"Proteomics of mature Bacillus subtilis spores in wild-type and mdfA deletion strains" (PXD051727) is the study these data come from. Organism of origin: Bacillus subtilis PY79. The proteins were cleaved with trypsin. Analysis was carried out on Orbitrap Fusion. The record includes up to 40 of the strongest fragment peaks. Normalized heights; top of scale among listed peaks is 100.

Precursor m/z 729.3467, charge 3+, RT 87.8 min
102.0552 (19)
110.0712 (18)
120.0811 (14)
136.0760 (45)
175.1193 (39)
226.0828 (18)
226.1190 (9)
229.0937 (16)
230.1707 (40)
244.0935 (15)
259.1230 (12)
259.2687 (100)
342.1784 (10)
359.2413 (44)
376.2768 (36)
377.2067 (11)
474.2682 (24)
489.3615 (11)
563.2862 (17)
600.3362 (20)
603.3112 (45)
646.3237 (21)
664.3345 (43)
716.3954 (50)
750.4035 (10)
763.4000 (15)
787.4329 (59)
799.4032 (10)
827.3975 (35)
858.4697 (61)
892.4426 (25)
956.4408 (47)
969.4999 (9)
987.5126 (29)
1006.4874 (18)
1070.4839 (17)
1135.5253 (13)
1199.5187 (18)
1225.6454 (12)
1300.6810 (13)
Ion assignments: {"y1": 175.1193, "y3": 359.2413, "y4": 474.2682, "y5": 603.3112, "y6": 716.3954, "y7": 787.4329, "y8": 858.4697, "y9": 987.5126, "b1": 377.2067, "b2": 563.2862, "b3": 664.3345, "b4": 827.3975, "b5": 956.4408, "b6": 1070.4839, "b7": 1199.5187, "y9-H2O": 969.4999, "b3-CH4SO": 600.3362, "b3-H2O": 646.3237, "b4-CH4SO": 763.4000, "b5-CH4SO": 892.4426, "b6-CH4SO": 1006.4874, "b7-CH4SO": 1135.5253, "a4": 799.4032, "int EN-H2O": 226.0828, "int EN": 244.0935, "immonium E": 102.0552, "immonium Y": 136.0760, "intact tag": 230.1707}
Best hit: [+229.1629]-M[+15.9949]WTYENEEAAIEDALR - very high, 99%
Mods: a TMT 6/10/11-plex tag on the N-terminus and oxidation on M1
Calculated mass: 2185.0200 Da
Precursor mass error: -0.8 ppm
Intensity explained: 76%
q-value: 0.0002
Species: Bacillus subtilis
Order not shown by the fragments: A14-L15